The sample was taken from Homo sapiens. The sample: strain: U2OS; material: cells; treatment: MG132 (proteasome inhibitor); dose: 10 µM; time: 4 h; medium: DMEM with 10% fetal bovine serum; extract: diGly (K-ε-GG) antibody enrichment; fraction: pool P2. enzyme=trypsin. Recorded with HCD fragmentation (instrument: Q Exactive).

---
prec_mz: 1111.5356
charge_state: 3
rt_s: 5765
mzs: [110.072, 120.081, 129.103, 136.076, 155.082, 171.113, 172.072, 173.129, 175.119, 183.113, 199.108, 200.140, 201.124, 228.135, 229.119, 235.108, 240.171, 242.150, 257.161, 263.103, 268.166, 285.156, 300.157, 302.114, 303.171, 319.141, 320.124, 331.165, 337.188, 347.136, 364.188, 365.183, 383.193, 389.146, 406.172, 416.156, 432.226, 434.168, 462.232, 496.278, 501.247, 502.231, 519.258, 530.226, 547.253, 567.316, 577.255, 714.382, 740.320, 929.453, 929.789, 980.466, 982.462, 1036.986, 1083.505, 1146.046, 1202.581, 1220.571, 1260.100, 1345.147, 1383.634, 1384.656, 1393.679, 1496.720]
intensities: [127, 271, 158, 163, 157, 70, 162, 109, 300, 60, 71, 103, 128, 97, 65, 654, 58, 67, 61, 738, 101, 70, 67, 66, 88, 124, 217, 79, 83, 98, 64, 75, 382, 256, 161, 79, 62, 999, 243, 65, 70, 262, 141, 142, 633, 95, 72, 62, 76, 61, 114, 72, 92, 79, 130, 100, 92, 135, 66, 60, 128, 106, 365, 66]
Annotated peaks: 110.072: imm(H); 120.081: imm(F); 136.076: imm(Y); 155.082: int(PG); 171.113: int(GI); 172.072: int(GN); 175.119: y1; 200.140: int(NI-CO); 201.124: int(ID-CO); 228.135: int(NI); 229.119: int(ID); 235.108: a2; 263.103: b2; 268.166: int(IPG); 285.156: int(GNI); 300.157: int(DLA); 302.114: b3-H2O; 319.141: int(FGN); 320.124: b3; 383.193: int(PGID); 406.172: a4; 416.156: b4-H2O; 432.226: int(FGNI); 434.168: b4; 462.232: y4; 496.278: int(PGIDL); 519.258: a5; 530.226: b5-NH3; 547.253: b5; 567.316: int(PGIDLA); 577.255: y5; 740.320: y6; 982.462: y7; 1036.986: y16++; 1083.505: y8; 1146.046: y18++; 1202.581: y19++; 1220.571: y9; 1260.100: y20++; 1345.147: y22++; 1383.634: y10; 1384.656: y23-H2O++; 1393.679: y23++; 1496.720: y11
ID: DFGNIPGIDLAFIENGYIYHTK(gg)YDTADR
Confidence: 99%
Runners-up: -
Molecular formula: C151H218N38O48
Error: +1.9 ppm
Explained intensity: 81%
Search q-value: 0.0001
From protein: Endoplasmic reticulum metallopeptidase 1 (ERMP1, Q7Z2K6)
Residues: 335-362
Species: Homo sapiens
Precursor neutral mass: 3331.585 Da
Residues the ladder does not order: D1-F2, G7-I8, A11-F12, I13-Y17, T25-D27